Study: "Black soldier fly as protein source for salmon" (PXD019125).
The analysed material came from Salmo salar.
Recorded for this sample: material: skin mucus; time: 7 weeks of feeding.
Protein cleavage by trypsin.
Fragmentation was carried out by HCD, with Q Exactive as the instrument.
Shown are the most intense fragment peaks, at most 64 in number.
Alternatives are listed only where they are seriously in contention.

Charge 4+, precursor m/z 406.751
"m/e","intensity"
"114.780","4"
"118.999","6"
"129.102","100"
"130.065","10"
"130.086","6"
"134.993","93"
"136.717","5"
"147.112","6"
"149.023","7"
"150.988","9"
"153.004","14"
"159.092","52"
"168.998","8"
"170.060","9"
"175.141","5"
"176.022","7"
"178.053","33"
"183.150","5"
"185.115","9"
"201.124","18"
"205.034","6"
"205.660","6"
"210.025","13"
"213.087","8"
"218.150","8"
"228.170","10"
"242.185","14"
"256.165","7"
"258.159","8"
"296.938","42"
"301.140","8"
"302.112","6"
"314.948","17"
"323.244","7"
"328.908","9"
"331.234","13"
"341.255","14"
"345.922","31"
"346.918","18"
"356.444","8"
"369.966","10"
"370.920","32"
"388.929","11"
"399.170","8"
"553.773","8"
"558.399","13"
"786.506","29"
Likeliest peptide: LKVPDWVDIVKLAK
Confidence in the match: 99%
Modifications: none
Chemical formula: C78H130N18O19
Monoisotopic mass: 1622.9760 Da
Bond coverage: 7 of 13
Order taken from the database: L1-K2, P4-V7, D8-I9, V10-K11
Fragment assignments: y1 = 147.11 | y2 = 218.15 | y3 = 331.23 | y5 = 558.40 | y7 = 786.51 | b2 = 242.19 | b3 = 341.26 | y1-H2O = 129.10 | y1-NH3 = 130.09 | y2-NH3 = 201.12 | b3-H2O = 323.24 | immonium W = 159.09